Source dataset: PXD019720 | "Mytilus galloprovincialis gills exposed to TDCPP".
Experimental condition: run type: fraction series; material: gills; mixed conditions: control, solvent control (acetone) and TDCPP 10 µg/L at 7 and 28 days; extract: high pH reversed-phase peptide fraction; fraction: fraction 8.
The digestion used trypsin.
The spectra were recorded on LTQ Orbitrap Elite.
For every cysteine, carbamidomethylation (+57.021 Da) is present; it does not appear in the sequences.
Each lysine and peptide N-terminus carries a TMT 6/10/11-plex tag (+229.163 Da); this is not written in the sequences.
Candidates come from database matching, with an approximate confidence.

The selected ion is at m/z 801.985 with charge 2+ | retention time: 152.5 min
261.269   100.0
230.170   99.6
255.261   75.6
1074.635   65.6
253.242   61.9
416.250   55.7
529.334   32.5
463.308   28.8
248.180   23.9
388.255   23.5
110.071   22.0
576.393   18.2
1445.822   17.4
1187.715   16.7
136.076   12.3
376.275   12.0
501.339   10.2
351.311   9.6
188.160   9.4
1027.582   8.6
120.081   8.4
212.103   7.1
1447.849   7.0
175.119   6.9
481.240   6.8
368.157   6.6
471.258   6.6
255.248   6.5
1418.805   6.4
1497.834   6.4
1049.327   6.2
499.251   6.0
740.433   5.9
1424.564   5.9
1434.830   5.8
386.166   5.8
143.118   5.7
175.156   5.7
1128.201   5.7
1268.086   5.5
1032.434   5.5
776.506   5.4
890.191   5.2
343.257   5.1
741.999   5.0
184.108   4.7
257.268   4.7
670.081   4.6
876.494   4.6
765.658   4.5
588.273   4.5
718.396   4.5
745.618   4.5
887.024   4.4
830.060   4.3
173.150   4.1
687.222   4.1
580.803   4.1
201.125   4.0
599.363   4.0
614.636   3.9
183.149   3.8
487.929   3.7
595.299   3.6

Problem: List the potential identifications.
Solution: WLPNSSIISK
Certainty: 0.99

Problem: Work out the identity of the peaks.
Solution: 230.170: whole tag, 1074.635: y8, 416.250: b1, 529.334: b2, 463.308: y2, 388.255: a1, 576.393: y3, 1187.715: y9, 376.275: y1, 501.339: a2, 1027.582: b7, 499.251: internal PNSSI, 740.433: b4, 386.166: internal PNSS, 776.506: y5

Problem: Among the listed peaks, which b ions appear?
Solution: b1, b2, b4 and b7.

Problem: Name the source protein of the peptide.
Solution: Fibronectin type-III domain-containing protein (MGAL_10B018343, A0A8B6G0F8), residues 871 to 880.

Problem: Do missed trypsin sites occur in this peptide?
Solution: Missed cleavages: none.

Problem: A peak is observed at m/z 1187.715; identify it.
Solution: Ion y9 is the peak at m/z 1187.715: the last 9 residues (LPNSSIISK), charge 1+.